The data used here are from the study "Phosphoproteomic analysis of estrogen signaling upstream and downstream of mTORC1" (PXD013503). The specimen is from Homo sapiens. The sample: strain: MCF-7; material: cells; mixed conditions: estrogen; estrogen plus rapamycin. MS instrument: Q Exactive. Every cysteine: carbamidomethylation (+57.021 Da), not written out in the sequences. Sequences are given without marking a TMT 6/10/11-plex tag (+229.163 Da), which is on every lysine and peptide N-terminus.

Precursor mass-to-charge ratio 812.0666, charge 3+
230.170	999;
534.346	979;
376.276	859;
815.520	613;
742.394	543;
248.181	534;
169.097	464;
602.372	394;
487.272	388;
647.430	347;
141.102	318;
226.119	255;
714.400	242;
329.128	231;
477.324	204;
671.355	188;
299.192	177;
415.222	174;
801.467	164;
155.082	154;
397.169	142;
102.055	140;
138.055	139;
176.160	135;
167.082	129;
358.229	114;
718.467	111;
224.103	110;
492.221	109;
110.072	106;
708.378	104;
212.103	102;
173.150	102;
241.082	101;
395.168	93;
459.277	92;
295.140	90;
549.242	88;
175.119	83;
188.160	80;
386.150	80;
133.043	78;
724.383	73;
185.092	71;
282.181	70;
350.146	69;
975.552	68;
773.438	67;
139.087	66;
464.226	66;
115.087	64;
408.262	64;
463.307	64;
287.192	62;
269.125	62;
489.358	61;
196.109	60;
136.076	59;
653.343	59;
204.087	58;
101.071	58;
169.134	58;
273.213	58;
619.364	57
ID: GAEPSAPGGGGS(+79.97)PGACPALGTK 99%
Modified residues: phosphorylation on S12 | Monoisotopic mass: 2433.1765 Da | Precursor error: +0.6 ppm | Share of listed intensity explained: 59% | Backbone bonds with an ion: 12 of 21 | Order not fixed by the main ion series: P4-S5, P7-A15
Ions assigned:
376.276  y1
477.324  y2
534.346  y3
647.430  y4
718.467  y5
815.520  y6
408.262  y6(2+)
975.552  y7
287.192  b1
358.229  b2
487.272  b3
671.355  b5
742.394  b6
653.343  b5-18
724.383  b6-18
459.277  a3
714.400  a6
212.103  int(PGG)
226.119  int(APG)
269.125  int(PGGG)
282.181  int(PAL)
329.128  int(ACP)
386.150  int(PGAC)
102.055  immonium E
133.043  immonium C(cam)
230.170  intact tag